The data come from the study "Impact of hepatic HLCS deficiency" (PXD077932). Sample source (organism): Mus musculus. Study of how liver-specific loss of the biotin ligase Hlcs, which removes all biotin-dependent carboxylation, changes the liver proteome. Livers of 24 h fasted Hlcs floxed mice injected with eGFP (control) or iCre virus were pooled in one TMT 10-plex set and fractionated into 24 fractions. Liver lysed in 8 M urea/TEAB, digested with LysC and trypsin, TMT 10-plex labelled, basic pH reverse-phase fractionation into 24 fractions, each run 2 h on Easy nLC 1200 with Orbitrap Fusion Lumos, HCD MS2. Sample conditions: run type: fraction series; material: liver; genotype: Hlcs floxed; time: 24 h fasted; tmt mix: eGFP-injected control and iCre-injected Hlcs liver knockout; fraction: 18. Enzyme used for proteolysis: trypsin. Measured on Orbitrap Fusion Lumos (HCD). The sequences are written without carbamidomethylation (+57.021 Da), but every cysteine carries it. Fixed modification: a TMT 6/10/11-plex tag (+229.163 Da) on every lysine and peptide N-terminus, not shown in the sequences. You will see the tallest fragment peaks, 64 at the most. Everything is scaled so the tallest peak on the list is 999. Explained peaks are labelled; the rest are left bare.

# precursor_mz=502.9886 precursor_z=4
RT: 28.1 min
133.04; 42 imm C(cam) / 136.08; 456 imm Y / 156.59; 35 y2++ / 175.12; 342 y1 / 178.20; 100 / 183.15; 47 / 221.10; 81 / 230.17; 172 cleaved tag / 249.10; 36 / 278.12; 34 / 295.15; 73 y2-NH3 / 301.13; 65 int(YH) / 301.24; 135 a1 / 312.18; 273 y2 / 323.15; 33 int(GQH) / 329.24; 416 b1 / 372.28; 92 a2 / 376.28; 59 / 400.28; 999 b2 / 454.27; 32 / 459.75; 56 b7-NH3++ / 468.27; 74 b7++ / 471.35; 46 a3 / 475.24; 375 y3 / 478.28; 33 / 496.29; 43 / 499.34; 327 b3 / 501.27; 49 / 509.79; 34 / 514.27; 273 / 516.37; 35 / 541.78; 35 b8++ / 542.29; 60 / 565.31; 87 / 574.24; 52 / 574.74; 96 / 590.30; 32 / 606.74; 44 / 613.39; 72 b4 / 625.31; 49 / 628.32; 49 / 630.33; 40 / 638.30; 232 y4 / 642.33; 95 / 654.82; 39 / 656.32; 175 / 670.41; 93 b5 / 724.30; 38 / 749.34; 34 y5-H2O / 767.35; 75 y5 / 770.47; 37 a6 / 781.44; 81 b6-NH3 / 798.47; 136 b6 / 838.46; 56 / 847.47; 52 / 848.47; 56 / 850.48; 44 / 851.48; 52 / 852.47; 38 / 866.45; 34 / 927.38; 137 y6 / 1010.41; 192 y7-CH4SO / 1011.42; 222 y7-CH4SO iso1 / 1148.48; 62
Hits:
* VAVNGQHM(ox)CEYYHR, 0.99
Molecular formula: C83[13C]4H130N25[15N]O25S2
Bonds covered: 13 of 13
Protein: Galectin-9 (Lgals9, O08573)
Residues: 317-330
Neutral mass: 2007.925 Da
Residues whose order the peaks leave open: none